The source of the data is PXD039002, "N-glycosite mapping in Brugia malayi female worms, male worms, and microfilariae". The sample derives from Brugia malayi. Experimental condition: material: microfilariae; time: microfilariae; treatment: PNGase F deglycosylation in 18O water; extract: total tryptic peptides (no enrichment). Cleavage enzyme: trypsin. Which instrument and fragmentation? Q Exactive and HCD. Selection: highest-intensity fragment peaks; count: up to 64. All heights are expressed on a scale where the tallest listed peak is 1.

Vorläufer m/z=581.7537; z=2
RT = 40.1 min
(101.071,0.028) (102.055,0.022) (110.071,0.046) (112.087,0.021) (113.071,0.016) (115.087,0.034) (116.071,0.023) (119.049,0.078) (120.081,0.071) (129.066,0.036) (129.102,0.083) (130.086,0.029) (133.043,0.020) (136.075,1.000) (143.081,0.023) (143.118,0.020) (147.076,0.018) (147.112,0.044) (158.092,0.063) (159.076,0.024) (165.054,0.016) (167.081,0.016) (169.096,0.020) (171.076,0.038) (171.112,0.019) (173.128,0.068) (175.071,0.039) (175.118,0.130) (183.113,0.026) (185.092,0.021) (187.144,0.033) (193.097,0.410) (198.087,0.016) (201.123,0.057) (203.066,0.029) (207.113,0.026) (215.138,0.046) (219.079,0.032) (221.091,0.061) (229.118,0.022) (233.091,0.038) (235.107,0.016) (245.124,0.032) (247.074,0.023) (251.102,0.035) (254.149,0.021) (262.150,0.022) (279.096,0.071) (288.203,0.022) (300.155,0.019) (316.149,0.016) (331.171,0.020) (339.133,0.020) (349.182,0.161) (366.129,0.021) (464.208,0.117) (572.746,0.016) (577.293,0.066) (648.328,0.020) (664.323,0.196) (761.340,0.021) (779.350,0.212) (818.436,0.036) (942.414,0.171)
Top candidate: GYYDSIDSSR (near certain)
Modifications: none
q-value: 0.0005
Fragment matches: {"imm. Y": 136.075, "a2": 193.097, "y7": 779.350, "y6": 664.323, "y8": 942.414, "y3": 349.182, "y1": 175.118, "y4": 464.208, "internal YD": 279.096, "internal SI-CO": 173.128, "y5": 577.293, "y1-NH3": 158.092, "b2": 221.091, "internal SI": 201.123, "internal SS": 175.071, "internal YD-CO": 251.102, "y2-NH3": 245.124, "internal DS": 203.066, "internal SI-H2O": 183.113, "y2": 262.150, "internal ID": 229.118, "imm. R-NH3": 112.087, "internal YDS": 366.129, "y7-H2O": 761.340, "y3-H2O": 331.171, "internal SS-CO": 147.076, "precursor-H2O^2+": 572.746, "internal DSI": 316.149}